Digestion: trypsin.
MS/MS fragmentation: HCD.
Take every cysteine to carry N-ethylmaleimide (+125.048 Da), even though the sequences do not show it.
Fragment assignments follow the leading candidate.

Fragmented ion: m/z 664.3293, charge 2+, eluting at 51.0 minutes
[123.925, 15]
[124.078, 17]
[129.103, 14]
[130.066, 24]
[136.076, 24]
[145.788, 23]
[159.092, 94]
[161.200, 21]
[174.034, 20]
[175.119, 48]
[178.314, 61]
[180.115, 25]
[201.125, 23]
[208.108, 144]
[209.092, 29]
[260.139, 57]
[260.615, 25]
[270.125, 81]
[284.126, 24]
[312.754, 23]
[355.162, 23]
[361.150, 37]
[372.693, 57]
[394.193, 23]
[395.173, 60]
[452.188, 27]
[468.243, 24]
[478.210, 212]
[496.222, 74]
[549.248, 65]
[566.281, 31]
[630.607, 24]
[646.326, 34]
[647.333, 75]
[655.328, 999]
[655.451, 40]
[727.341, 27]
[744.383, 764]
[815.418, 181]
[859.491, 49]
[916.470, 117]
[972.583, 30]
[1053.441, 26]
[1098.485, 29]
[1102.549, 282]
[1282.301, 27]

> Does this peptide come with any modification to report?
No.

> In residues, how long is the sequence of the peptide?
11 residues.

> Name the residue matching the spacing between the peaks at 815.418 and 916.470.
That is a gap of 101.052, so it matches threonine (T) (residue mass 101.048).

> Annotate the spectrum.
175.119	y(1)
647.333	y(5)
744.383	y(6)
372.693	y(6)^2
815.418	y(7)
916.470	y(8)
1102.549	y(9)
208.108	b(2)-H2O
209.092	b(2)-NH3
394.193	b(3)-H2O
395.173	b(3)-NH3
496.222	b(4)-NH3
566.281	b(5)-H2O
655.328	parent-H2O^2
159.092	immonium W

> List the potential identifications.
QPWTAPGTQWR, 99%

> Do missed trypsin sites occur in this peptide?
None.

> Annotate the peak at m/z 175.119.
That peak, m/z 175.119, is y(1): the last residue (R), charge 1+.

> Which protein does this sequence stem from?
Two-component response regulator (Rt10032_c16g5746, A0A511KMX2, Rhodotorula toruloides), residues 741 to 751 (not unique: other genes encoding it, 3).